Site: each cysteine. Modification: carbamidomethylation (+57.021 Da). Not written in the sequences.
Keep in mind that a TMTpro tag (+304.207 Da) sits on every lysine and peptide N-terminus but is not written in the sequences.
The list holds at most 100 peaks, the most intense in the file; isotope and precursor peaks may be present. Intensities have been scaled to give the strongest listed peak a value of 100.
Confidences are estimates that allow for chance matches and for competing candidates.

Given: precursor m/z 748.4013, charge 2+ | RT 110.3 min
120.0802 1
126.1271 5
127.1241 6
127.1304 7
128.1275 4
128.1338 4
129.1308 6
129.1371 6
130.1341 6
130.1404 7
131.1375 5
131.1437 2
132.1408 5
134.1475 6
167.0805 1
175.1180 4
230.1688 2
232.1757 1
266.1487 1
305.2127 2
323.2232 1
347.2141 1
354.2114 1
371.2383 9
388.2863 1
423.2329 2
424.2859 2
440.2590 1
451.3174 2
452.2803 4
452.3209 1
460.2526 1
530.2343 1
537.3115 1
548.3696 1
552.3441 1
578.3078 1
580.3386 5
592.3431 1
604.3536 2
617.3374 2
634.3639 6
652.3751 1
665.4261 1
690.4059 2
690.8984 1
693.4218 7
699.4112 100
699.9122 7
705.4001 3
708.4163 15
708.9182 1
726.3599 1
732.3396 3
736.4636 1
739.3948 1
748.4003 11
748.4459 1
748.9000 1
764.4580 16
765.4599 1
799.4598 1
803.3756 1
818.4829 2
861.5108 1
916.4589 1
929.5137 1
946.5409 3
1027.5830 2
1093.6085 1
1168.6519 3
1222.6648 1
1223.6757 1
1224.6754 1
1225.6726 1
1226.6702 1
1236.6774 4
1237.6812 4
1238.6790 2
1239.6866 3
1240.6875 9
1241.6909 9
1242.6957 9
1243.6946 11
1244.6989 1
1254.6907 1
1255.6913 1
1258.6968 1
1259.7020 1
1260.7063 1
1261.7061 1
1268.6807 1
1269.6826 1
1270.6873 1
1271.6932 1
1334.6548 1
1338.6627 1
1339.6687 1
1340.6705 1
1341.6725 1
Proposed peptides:
- FQLAPPS(+79.97)PVR, probability 0.99
Theoretical neutral mass: 1494.7921 Da
Error: -2.7 ppm
Explained intensity: 70%
Backbone bonds with an ion: 7 of 9
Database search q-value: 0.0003
Order not shown by the fragments: P6-S7, P8-V9
Peak annotations:
- imm(F), 120.08
- reporter ion, 126.13
- reporter ion, 127.12
- reporter ion, 127.13
- reporter ion, 128.13
- reporter ion, 128.13
- reporter ion, 129.13
- reporter ion, 129.14
- reporter ion, 130.13
- reporter ion, 130.14
- reporter ion, 131.14
- reporter ion, 131.14
- reporter ion, 132.14
- reporter ion, 134.15
- y1, 175.12
- internal APP, 266.15
- cleaved tag, 305.21
- y3-NH3, 354.21
- y3, 371.24
- a1, 424.29
- y4-H3PO4, 440.26
- b1, 452.28
- y5-H3PO4, 537.31
- a2, 552.34
- b2, 580.34
- y6-H3PO4, 634.36
- a3, 665.43
- b3, 693.42
- parent-H3PO4^2+, 699.41
- parent-H3PO4^2+ isotope, 699.91
- y7-H3PO4, 705.40
- y6, 732.34
- a4, 736.46
- parent-H2O^2+, 739.39
- parent^2+, 748.40
- parent^2+ isotope, 748.90
- b4, 764.46
- b4 isotope, 765.46
- y7, 803.38
- y8-H3PO4, 818.48
- b5, 861.51
- y8, 916.46
- y9-H3PO4, 946.54
- b7-H3PO4, 1027.58

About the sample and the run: Protein cleavage by trypsin. Tandem mass spectra were obtained by HCD.